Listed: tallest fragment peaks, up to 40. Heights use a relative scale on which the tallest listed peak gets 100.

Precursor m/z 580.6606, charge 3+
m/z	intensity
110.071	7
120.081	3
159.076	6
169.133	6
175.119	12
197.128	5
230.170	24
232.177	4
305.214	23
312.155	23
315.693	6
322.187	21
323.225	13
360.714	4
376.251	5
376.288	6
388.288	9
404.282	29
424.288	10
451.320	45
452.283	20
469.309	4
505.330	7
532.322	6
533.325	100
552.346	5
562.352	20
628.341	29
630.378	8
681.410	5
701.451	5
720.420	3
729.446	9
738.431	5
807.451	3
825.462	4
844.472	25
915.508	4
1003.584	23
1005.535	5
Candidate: [TMTpro]-VEPVDASGTEK[TMTpro]
P(correct): 99%
Modified residues: a TMTpro tag on the N-terminus and a TMTpro tag on K11; Chemical formula: C63[13C]14H128N14[15N]4O26; Mass error: +0.1 ppm; Matched intensity: 63%; Organism: Mus musculus
Peak identities: {"internal-AS": 159.076, "internal-PV-CO": 169.133, "internal-PV": 197.128, "cleaved tag": 305.214, "internal-PVD": 312.155, "y4-H2O 2+": 360.714, "a1": 376.288, "b1": 404.282, "y1": 451.320, "a2": 505.330, "b2": 533.325, "y2-H2O": 562.352, "b3": 630.378, "y3": 681.410, "a4": 701.451, "y4-H2O": 720.420, "b4": 729.446, "y4": 738.431, "y5-H2O": 807.451, "y5": 825.462, "b5": 844.472, "b6": 915.508}

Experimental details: Sample organism: Mus musculus. Sample details: material: chondrocytes; extract: total protein (unenriched); fraction: 07. Digestion enzyme: trypsin. Note that the instrument was Orbitrap Fusion Lumos.